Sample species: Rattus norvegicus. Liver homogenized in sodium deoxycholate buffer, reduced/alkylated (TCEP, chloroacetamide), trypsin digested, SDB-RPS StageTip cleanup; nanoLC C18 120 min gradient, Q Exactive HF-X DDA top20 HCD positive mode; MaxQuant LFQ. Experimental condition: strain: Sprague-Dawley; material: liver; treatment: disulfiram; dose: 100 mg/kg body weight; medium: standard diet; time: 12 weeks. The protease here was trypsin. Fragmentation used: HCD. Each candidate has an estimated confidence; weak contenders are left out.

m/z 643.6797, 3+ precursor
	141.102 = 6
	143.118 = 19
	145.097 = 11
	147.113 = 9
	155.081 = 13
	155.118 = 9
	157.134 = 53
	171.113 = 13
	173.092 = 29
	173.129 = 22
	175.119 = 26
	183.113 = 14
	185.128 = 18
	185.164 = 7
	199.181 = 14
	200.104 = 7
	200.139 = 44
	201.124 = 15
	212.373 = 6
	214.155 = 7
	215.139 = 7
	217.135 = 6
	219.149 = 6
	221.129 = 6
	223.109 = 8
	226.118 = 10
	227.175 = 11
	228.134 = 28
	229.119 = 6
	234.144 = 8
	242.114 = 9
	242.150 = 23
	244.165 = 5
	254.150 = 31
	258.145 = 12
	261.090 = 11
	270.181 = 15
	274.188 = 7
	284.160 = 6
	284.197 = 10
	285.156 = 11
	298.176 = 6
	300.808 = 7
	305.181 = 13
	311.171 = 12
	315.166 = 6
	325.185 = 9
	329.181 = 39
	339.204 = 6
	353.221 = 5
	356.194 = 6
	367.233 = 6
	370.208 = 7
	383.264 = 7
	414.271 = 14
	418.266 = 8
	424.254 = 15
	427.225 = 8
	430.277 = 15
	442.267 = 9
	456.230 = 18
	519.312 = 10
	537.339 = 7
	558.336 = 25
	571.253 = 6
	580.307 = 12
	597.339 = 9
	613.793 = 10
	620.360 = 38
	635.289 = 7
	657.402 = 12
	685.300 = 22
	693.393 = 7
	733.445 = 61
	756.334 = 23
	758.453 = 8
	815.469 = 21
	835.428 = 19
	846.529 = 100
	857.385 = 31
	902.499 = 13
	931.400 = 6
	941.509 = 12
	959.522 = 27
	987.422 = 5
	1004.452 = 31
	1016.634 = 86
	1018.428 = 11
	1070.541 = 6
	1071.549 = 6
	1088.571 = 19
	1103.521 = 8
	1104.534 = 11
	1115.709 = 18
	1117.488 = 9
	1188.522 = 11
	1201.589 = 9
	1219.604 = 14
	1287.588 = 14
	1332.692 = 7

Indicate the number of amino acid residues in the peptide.
Residue count: 20.

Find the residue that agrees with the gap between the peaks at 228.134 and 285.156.
The gap amounts to 57.022; the matching residue is glycine (G) at residue mass 57.021.

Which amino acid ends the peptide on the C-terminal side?
Arginine [R].

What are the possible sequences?
- NLGAAVAIMEGSGTVQGVVR	99%

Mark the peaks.
175.119 y1, 200.104 GAA internal, 200.139 a2, 228.134 b2, 242.150 LGA internal, 258.145 GTV internal, 274.188 y2, 284.197 VAI internal, 285.156 b3, 356.194 b4, 427.225 b5, 430.277 y4, 558.336 y5, 580.307 b7-NH3, 597.339 b7, 657.402 y6, 693.393 b8-NH3, 758.453 y7, 815.469 y8, 902.499 y9, 941.509 y10-H2O, 959.522 y10, 1071.549 y11-NH3, 1088.571 y11, 1201.589 y12-H2O, 1219.604 y12, 1332.692 y13
Looks chimeric with: ATVGILITTIASK [z=2] - 147.113 y1, 173.092 b2, 234.144 y2, 305.181 y3, 329.181 b4, 418.266 y4, 442.267 b5, 519.312 y5, 620.360 y6, 733.445 y7, 846.529 y8, 1016.634 y10, 1115.709 y11